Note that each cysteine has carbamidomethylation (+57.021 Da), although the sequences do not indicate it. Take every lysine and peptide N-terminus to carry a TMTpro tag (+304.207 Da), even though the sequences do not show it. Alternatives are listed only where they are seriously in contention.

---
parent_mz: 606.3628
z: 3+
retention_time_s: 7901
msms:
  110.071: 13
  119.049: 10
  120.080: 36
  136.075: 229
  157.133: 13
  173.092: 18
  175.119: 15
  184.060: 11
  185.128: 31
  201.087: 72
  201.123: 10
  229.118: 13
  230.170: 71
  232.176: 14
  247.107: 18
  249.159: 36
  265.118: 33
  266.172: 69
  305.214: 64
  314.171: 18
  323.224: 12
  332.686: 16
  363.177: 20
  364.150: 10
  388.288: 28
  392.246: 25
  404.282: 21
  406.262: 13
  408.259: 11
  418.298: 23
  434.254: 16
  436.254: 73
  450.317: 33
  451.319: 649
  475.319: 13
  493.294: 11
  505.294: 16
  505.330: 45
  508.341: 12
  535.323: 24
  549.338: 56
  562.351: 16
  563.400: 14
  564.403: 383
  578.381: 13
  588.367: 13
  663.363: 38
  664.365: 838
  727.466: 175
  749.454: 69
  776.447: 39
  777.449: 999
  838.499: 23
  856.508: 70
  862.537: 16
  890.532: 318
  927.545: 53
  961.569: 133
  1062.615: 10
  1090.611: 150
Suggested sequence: MLDILAEYLK
P(correct): 99%
Theoretical neutral mass: 1816.0665 Da
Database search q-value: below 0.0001
Precursor neutral mass: 1816.067 Da
Stretches of unproven order: none
Assignments: 136.08 -> immonium Y, 157.13 -> internal LA-28, 173.09 -> internal AE-28, 185.13 -> internal LA, 201.09 -> internal AE, 201.12 -> internal LD-28, 229.12 -> internal LD, 305.21 -> whole tag, 314.17 -> internal LAE, 364.15 -> internal AEY, 408.26 -> a1, 436.25 -> b1, 451.32 -> y1, 549.34 -> b2, 564.40 -> y2, 664.37 -> b3, 727.47 -> y3, 749.45 -> a4, 777.45 -> b4, 838.50 -> y4-18, 856.51 -> y4, 862.54 -> a5, 890.53 -> b5, 927.55 -> y5, 961.57 -> b6, 1062.62 -> a7, 1090.61 -> b7

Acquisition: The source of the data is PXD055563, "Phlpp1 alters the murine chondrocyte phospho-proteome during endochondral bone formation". Sample species: Mus musculus. Experimental condition: material: chondrocytes; extract: total protein (unenriched); fraction: 09. The sample was digested using trypsin. Instrument for these spectra: Orbitrap Fusion Lumos.